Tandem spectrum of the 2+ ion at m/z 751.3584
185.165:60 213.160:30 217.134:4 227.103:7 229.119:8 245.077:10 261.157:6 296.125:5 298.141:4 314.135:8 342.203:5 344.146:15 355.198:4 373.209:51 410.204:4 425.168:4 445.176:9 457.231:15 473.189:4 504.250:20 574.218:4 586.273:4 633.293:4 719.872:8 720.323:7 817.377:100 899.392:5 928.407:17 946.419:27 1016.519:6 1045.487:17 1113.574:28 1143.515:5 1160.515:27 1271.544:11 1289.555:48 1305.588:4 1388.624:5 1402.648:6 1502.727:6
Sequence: LVEDVEPSEMPEK
Confidence in the match: very high
Elemental formula: C64H104N14O25S
Monoisotopic mass: 1500.7018 Da
Matched intensity: 84%
Cleavages seen: 10 of 12
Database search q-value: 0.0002
Taxon: Saccharomyces cerevisiae
Measured neutral mass: 1500.702 Da
Order taken from the database: P11-K13
Peak annotations: a2+ 185.165, b2+ 213.160, int(EP) 227.103, int(VE) 229.119, int(ED) 245.077, int(EPS-H2O) 296.125, int(EPS) 314.135, b3+ 342.203, int(VED) 344.146, y3-H2O+ 355.198, y3+ 373.209, int(PSEM) 445.176, b4+ 457.231, int(EDVE) 473.189, y4+ 504.250, y5+ 633.293, y6+ 720.323, y7+ 817.377, y8-H2O+ 928.407, y8+ 946.419, y9+ 1045.487, y10+ 1160.515, y11-H2O+ 1271.544, y11+ 1289.555, y12+ 1388.624

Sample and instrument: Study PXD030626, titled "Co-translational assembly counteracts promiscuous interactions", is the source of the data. Sample origin: Saccharomyces cerevisiae. Sample details: material: affinity pull-down eluate. The enzyme used for digestion was trypsin. The spectra were recorded on Orbitrap Fusion Lumos. These are deconvoluted peaks, so an ion of higher charge, the precursor included, can appear at its 1+ m/z.